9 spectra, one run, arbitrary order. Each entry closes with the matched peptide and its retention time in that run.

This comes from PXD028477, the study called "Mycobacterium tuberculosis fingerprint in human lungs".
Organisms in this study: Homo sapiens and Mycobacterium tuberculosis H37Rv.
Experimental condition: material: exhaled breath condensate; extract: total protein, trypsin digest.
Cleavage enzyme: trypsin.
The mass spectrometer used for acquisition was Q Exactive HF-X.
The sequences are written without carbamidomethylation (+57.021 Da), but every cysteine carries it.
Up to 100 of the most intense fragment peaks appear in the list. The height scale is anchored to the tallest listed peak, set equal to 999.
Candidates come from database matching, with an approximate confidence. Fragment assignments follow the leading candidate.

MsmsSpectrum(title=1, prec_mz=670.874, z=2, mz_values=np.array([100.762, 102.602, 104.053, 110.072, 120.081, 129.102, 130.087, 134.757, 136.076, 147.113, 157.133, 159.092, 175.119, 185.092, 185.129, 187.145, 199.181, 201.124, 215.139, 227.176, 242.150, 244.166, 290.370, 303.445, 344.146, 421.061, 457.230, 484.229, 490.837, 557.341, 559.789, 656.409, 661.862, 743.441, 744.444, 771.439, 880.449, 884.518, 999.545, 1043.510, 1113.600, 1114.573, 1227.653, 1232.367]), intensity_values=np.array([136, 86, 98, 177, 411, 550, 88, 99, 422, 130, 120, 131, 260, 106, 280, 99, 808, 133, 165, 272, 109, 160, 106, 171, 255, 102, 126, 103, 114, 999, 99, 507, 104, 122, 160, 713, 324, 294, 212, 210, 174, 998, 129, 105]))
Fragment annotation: 557.34 y5, 1114.57 y10, 199.18 a2, 771.44 y7, 656.41 y6, 884.52 y8, 227.18 b2, 175.12 y1, 344.15 int. LDD, 999.55 y9, 1227.65 y11, 457.23 b4, 661.86 precursor-H2O²⁺
Peptide candidates:
  LLDDLDVPVSVR - very high, 99%
tR = 55.6 min

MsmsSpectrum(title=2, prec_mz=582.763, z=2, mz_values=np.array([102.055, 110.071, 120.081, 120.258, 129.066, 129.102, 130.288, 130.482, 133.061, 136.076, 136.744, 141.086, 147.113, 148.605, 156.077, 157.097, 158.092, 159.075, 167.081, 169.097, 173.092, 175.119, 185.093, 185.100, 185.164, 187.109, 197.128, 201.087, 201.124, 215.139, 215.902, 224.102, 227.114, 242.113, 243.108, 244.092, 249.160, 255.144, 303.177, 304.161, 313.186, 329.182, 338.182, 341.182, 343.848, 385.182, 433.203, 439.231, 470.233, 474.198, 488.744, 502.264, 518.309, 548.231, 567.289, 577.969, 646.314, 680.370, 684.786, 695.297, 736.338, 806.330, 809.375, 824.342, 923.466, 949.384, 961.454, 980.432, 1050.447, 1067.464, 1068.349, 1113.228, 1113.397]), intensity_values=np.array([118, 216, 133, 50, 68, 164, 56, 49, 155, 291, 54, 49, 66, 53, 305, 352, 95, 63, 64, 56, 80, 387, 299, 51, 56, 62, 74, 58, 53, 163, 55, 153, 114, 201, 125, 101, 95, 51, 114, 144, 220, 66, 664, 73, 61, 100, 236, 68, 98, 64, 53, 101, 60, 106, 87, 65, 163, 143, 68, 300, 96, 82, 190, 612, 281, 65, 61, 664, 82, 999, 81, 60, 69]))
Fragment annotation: 1067.46 y9, 980.43 y8, 824.34 y6, 175.12 y1, 157.10 a2, 695.30 y5, 185.09 b2, 433.20 y3, 313.19 a4, 242.11 b3, 224.10 b3-H2O, 304.16 y2, 120.08 immonium F, 102.06 immonium E, 548.23 y4, 158.09 y1-NH3, 1050.45 y9-NH3, 806.33 y6-H2O, 341.18 b4, 167.08 b2-H2O
Peptide candidates:
  PSGVEFDEER - very high, 99%
tR = 23.1 min

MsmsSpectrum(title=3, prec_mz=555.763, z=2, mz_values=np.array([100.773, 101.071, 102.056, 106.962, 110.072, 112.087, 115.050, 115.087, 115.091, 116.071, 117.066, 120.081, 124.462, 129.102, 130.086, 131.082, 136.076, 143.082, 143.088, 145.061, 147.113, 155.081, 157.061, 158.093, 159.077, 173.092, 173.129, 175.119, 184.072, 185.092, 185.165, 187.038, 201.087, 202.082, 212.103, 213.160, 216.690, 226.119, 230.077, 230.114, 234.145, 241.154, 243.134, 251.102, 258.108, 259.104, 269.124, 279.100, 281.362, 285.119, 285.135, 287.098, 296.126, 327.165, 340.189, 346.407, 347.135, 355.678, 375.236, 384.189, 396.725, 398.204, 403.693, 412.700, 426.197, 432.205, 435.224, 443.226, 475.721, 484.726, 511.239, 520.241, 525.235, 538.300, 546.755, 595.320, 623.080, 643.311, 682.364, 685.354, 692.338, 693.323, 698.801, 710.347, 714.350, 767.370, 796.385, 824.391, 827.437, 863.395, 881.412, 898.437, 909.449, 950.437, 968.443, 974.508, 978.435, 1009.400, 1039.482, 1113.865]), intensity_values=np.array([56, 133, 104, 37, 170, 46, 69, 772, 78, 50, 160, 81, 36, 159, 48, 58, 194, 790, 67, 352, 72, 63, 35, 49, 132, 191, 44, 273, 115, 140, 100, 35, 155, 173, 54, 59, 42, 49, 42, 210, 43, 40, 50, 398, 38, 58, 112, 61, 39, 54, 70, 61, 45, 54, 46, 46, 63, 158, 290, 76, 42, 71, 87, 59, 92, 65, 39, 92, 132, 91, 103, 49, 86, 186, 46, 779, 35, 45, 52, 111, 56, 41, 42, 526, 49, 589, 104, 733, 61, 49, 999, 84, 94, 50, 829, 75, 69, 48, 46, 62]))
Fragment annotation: 881.41 y9, 968.44 y10, 143.08 b2, 595.32 y5, 115.09 a2, 824.39 y8, 767.37 y7, 710.35 y6, 251.10 int. YS, 145.06 int. SG, 375.24 y3, 175.12 y1, 230.11 b3, 136.08 immonium Y, 538.30 y4, 202.08 int. SGG, 117.07 int. SG-CO, 355.68 y6²⁺, 159.08 int. AS, 475.72 y10-H2O²⁺, 184.07 int. SGG-H2O, 269.12 b4-H2O, 511.24 y11-H2O²⁺, 484.73 y10²⁺, 403.69 y8-H2O²⁺, 384.19 y7²⁺, 115.05 int. GG, 432.21 y9-H2O²⁺, 287.10 int. GGGN(+0.98), 412.70 y8²⁺, 131.08 int. AS-CO, 259.10 int. SGGG, 692.34 y6-H2O, 212.10 b3-H2O, 950.44 y10-H2O, 863.40 y9-H2O, 520.24 y11²⁺, 158.09 y1-NH3, 546.76 precursor-H2O²⁺, 112.09 immonium R-NH3, 1039.48 y11, 230.08 int. GGN(+0.98), 693.32 y6-NH3
Peptide candidates:
  AASGGGN(+0.98)GYSLR - very high, 99%
tR = 18.6 min

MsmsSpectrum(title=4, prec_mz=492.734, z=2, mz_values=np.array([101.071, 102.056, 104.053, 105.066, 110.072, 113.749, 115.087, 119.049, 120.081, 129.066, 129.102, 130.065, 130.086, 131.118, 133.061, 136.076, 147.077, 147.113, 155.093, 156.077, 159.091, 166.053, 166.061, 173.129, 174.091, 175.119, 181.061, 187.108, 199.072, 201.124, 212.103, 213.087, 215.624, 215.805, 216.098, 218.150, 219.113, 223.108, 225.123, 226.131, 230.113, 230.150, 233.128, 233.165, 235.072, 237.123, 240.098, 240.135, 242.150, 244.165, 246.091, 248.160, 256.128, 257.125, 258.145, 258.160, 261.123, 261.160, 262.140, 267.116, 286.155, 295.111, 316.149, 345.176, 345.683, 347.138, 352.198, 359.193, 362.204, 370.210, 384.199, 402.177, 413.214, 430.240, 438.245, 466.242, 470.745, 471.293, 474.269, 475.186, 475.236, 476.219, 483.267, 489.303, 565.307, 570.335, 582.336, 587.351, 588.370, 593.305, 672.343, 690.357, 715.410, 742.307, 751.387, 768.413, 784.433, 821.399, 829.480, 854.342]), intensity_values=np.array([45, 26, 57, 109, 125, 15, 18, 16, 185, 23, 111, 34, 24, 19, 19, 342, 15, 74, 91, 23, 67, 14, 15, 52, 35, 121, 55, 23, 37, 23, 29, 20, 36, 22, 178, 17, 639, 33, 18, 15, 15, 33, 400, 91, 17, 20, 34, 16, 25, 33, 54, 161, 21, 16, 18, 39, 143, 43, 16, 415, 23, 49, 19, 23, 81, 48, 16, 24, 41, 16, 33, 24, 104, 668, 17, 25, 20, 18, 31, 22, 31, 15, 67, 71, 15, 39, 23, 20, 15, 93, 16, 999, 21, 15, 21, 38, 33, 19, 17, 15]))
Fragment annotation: 690.36 y6, 430.24 y4, 267.12 a2, 233.13 int. PY-CO, 136.08 immonium Y, 261.12 int. PY, 175.12 y1, 413.21 y4-NH3, 593.31 y5, 345.68 y6²⁺, 104.05 immonium M, 295.11 b2, 215.62 y4²⁺, 256.13 int. PGT, 821.40 y7, 672.34 y6-H2O
Peptide candidates:
  YMPYPGTR - very high, 98%
tR = 24.1 min

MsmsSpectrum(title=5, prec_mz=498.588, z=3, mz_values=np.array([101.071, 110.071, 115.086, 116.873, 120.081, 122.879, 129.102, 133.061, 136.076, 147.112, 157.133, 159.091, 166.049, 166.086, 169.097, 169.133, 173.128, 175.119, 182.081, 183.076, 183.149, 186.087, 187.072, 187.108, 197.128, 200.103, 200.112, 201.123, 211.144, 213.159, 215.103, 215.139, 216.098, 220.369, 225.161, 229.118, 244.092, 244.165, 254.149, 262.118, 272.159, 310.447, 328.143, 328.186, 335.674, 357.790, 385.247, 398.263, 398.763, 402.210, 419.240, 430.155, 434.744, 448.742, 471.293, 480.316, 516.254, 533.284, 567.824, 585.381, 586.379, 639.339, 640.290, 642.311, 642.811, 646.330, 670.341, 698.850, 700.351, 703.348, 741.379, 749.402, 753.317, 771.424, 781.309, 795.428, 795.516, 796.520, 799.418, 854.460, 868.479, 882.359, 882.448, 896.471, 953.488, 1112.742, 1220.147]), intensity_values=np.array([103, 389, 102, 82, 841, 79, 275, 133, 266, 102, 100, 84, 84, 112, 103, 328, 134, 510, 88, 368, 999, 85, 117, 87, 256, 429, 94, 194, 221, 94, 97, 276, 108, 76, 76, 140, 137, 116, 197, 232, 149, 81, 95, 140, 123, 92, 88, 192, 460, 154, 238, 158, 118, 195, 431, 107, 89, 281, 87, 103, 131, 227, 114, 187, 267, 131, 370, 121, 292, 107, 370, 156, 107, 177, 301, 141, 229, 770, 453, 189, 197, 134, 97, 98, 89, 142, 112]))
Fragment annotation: 183.15 a2, 120.08 immonium F, 175.12 y1, 110.07 immonium H, 741.38 y6, 670.34 y5, 533.28 y4, 642.81 y11²⁺ isotope, 419.24 y3, 211.14 b2, 854.46 y7, 642.31 y11²⁺, 430.16 int. DANE, 402.21 y3-NH3, 335.67 y5²⁺, 698.85 y12²⁺, 640.29 b6, 516.25 y4-NH3
Peptide candidates:
  PIDANELAHNPFR - very high, 99%
tR = 39.6 min

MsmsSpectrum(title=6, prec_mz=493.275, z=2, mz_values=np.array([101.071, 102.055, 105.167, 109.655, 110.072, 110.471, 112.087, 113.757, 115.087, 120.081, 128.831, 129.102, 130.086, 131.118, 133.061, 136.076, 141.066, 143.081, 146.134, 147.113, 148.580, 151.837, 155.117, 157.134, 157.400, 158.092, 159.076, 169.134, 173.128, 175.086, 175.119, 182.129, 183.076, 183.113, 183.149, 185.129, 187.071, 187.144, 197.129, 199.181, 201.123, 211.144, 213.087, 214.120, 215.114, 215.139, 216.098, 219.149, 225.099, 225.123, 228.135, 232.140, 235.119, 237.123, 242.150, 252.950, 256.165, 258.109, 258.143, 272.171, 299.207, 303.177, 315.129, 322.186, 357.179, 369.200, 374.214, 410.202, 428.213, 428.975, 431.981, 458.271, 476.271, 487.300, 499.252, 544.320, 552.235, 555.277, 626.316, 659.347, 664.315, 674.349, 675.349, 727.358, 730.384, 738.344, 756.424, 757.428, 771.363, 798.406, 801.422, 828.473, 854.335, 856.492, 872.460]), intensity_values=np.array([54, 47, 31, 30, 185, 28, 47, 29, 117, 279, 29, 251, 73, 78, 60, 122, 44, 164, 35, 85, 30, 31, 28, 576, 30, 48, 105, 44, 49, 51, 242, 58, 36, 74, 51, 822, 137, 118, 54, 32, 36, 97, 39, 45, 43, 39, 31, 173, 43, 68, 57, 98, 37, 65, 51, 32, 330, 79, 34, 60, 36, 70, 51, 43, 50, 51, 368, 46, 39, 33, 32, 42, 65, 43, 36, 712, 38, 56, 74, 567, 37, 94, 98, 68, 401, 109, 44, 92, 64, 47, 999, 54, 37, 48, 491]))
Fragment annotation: 801.42 y9, 185.13 b2, 544.32 y6, 157.13 a2, 659.35 y7, 872.46 y10, 730.38 y8, 374.21 y4, 256.17 b3, 175.12 y1, 143.08 int. AA, 187.07 int. AD, 115.09 int. AA-CO, 159.08 int. AD-CO, 232.14 y2, 258.11 int. AAD, 303.18 y3, 242.15 int. GIA, 315.13 int. AADG, 357.18 y8-NH3²⁺, 158.09 y1-NH3, 112.09 immonium R-NH3, 214.12 int. AAA, 215.11 y2-NH3, 487.30 y5, 499.25 b6
Peptide candidates:
  IAAADGIAAGR - very high, 99%
tR = 20.8 min

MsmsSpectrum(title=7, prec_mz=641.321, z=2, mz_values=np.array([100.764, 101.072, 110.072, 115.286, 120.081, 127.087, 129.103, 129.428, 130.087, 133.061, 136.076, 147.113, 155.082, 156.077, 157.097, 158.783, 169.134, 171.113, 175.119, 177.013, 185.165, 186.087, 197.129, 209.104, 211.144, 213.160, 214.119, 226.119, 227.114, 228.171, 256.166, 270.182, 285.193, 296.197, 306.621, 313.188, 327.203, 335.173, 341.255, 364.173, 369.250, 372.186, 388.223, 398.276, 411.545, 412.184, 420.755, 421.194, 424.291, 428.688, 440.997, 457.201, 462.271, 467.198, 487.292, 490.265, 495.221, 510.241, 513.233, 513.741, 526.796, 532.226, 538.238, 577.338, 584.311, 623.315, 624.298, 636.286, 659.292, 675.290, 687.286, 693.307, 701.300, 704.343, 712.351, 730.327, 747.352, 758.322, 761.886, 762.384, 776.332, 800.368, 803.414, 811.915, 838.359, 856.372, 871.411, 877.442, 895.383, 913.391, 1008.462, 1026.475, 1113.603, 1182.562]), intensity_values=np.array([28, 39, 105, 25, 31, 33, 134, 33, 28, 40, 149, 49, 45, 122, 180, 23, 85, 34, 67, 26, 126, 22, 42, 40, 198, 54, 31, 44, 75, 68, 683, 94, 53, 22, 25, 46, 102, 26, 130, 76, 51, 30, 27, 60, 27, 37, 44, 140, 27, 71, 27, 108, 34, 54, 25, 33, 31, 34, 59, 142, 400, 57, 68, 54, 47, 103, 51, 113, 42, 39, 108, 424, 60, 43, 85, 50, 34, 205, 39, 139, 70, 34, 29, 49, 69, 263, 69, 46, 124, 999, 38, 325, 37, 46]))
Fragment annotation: 913.39 y9, 256.17 b3, 693.31 y7, 1026.48 y10, 856.37 y8, 157.10 b2, 136.08 immonium Y, 513.74 y10²⁺, 421.19 y4, 129.10 a2, 341.26 a4, 185.17 int. VI-CO, 895.38 y9-H2O, 156.08 y1, 636.29 y6, 457.20 y9²⁺, 110.07 immonium H, 327.20 int. GVIG, 270.18 int. GVI, 364.17 y3, 227.11 y2, 428.69 y8²⁺, 838.36 y8-H2O, 228.17 a3, 532.23 y5-NH3, 213.16 int. VI, 369.25 b4, 1182.56 y12, 209.10 y2-H2O, 675.29 y7-H2O, 101.07 immonium Q, 1008.46 y10-H2O, 171.11 int. IG, 186.09 int. QG
Peptide candidates:
  VGVIGYGSQGHAH - very high, 99%
tR = 19.5 min

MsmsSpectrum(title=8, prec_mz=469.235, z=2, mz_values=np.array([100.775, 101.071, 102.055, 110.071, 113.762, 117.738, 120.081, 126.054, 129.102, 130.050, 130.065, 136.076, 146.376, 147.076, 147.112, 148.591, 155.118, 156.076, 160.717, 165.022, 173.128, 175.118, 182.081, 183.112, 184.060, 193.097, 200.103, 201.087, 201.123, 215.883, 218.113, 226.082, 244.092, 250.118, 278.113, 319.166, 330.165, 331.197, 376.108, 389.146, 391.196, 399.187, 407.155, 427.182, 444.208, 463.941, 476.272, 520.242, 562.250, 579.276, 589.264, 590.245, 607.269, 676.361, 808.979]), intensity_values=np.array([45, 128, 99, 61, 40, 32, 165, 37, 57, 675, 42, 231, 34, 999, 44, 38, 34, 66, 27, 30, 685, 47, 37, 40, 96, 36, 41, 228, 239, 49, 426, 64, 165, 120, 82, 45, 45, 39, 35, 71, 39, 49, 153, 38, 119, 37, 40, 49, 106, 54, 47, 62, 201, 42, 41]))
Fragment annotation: 147.08 y1, 173.13 a2, 130.05 y1-NH3, 218.11 y2, 201.12 b2, 136.08 immonium Y, 201.09 y2-NH3, 607.27 b5, 244.09 int. EN, 407.16 int. ENY, 101.07 immonium Q, 250.12 int. NY-CO, 444.21 b4, 102.06 immonium E, 278.11 int. NY, 389.15 int. ENY-H2O, 226.08 int. EN-H2O, 590.25 b5-NH3, 579.28 a5, 520.24 int. LENY, 589.26 b5-H2O, 330.17 b3, 200.10 y2-H2O, 183.11 b2-H2O, 331.20 y3, 391.20 int. NYI, 427.18 b4-NH3
Peptide candidates:
  SLENYIAQ - very high, 99%
tR = 42.8 min

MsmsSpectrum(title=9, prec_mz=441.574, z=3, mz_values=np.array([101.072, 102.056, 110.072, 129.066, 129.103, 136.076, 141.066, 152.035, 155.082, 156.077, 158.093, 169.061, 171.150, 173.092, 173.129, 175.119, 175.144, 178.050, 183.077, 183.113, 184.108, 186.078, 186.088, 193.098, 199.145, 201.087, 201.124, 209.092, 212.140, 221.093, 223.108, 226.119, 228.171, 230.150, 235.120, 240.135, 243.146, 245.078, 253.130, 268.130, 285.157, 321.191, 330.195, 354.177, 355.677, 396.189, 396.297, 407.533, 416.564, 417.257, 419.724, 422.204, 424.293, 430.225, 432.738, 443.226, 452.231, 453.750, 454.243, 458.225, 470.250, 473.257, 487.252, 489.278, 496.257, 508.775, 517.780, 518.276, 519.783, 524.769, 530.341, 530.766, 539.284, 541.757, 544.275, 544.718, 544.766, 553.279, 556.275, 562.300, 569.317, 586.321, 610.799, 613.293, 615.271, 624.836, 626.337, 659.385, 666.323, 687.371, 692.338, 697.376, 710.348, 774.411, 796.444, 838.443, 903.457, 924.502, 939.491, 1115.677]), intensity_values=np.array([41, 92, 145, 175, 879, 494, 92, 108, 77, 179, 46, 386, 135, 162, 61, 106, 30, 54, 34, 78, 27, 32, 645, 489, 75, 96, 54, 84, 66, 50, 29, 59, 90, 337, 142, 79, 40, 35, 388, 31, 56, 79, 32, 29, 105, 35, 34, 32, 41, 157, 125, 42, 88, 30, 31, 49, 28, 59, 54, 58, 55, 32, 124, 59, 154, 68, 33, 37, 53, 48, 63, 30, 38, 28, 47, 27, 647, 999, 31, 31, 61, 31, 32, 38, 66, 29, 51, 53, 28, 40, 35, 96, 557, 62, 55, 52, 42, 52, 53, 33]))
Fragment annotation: 186.09 b2, 710.35 y7, 253.13 y2, 169.06 b2-NH3, 156.08 y1, 110.07 immonium H, 235.12 y2-H2O, 419.72 y8²⁺, 355.68 y7²⁺, 569.32 y11²⁺, 458.23 int. PGTTT, 285.16 b3, 470.25 y9²⁺, 519.78 y10²⁺, 939.49 y9, 838.44 y8, 158.09 a2, 101.07 immonium Q, 613.29 y6, 692.34 y7-H2O, 556.28 y5, 268.13 b3-NH3, 354.18 y3, 624.84 y12-NH3²⁺
Peptide candidates:
  GQVVTKPGTTTPH - very high, 99%
tR = 14.4 min